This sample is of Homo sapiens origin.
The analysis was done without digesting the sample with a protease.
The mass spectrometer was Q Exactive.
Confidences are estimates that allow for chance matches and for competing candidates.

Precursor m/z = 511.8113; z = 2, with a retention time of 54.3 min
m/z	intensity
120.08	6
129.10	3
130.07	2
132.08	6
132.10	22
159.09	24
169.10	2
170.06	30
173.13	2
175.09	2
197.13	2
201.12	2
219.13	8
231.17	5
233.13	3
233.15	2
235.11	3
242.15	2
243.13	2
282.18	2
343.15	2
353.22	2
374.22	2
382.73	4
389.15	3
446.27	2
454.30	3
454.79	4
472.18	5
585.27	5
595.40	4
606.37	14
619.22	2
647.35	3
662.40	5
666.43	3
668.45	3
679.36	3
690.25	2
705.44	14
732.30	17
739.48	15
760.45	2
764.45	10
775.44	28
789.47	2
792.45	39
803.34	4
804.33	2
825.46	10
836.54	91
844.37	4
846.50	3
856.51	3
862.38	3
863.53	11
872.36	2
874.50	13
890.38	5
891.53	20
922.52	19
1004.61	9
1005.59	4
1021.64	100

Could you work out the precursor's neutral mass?
It comes to 1021.608 Da, via (m/z − 1.00728) × 2.

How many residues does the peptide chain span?
9 amino acid residues.

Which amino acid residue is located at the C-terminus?
The residue is leucine or isoleucine (L/I).

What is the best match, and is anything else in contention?
- WPARPALVL [confident]

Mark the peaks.
132.10 [y1], 159.09 [Imm-W], 169.10 [internal PA], 231.17 [y2], 282.18 [internal PAL], 446.27 [b8 2+], 606.37 [internal PARPAL], 668.45 [y6], 679.36 [b6], 739.48 [y7], 764.45 [a7], 792.45 [b7], 836.54 [y8], 863.53 [a8], 874.50 [b8-NH3], 891.53 [b8]

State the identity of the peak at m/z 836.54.
mz=836.54; ion=y8; description=the last 8 residues (PARPALVL), charge 1+

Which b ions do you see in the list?
b6, b7 and b8.